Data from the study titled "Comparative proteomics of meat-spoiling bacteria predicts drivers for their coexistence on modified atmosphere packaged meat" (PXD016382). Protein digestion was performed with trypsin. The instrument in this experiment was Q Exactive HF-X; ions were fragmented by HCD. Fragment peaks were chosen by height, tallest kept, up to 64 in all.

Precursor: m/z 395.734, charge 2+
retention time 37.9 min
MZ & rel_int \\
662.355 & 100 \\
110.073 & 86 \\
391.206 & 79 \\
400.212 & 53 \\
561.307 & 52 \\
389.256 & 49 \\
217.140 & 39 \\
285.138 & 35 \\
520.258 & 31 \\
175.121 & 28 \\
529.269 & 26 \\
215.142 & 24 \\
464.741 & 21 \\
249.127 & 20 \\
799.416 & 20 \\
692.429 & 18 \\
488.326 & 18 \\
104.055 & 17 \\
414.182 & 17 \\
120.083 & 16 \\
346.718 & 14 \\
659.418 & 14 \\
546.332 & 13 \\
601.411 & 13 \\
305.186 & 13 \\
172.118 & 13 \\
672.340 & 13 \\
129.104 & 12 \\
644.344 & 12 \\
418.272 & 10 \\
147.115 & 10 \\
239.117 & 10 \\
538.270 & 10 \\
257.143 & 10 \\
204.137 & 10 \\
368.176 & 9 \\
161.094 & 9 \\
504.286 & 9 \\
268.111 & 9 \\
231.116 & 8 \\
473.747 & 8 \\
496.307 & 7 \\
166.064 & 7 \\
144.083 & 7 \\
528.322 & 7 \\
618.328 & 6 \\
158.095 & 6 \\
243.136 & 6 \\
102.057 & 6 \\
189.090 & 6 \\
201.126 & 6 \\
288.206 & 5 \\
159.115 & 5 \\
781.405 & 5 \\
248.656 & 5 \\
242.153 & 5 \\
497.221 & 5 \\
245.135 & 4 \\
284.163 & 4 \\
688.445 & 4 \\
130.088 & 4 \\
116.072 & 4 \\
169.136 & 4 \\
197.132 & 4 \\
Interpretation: MLQLTGK, high
Modifications: none
Molecular formula: C34H63N9O10S
Theoretical neutral mass: 789.4419 Da
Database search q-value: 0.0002
Stretches of unproven order: none
Fragment assignments: 217.140 is a2, 104.055 is M immonium, 659.418 is y6, 546.332 is y5, 305.186 is y3, 129.104 is y1-H2O, 418.272 is y4, 147.115 is y1, 204.137 is y2, 528.322 is y5-H2O, 201.126 is y4-NH3^2, 245.135 is b2, 130.088 is y1-NH3
Probable second peptide in the scan: TSLVLTR, 2+, precursor 395.25. Ions: 175.121 is y1, 189.090 is b2, 389.256 is y3, 488.326 is y4, 601.411 is y5, 688.445 is y6